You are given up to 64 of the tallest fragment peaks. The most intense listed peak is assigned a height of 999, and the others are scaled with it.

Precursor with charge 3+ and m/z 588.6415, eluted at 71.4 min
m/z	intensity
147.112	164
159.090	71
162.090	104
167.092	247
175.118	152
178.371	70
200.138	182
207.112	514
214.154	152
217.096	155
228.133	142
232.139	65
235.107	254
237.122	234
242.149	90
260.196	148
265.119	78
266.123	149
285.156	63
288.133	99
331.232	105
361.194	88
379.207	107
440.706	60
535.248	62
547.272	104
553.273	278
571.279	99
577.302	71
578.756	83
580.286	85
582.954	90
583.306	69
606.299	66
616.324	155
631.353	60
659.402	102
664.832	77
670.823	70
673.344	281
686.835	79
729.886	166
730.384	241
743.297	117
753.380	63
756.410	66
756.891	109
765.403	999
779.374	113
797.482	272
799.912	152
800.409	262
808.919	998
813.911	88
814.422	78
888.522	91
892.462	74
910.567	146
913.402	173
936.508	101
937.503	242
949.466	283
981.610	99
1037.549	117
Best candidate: FSALNH(+57.02)TNYSQLALK
Confidence: high
Modifications: carbamidomethylation on H6
Molecular formula: C79H122N22O24
Calculated mass: 1762.9002 Da
Precursor mass error: +1.4 ppm
Bonds covered: 11 of 14
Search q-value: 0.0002
Neutral mass: 1762.903 Da
Residues whose order the peaks leave open: N8-Y9, S10-L12
Peaks accounted for: y1 147.112, internal LN-28 200.138, a2 207.112, internal QL-28 214.154, b2-18 217.096, internal LN 228.133, b2 235.107, internal QL 242.149, y2 260.196, b3-18 288.133, y3 331.232, p-17^3+ 582.954, y10^2+ 616.324, y6 659.402, y11-17^2+ 664.832, y11^2+ 673.344, y12^2+ 729.886, y12^2+ iso1 730.384, y13-17^2+ 756.891, y13^2+ 765.403, y14-18^2+ 799.912, y14-18^2+ iso1 800.409, y14^2+ 808.919, y8 936.508, y9 1037.549

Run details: Sample from Arabidopsis thaliana. enzyme=trypsin.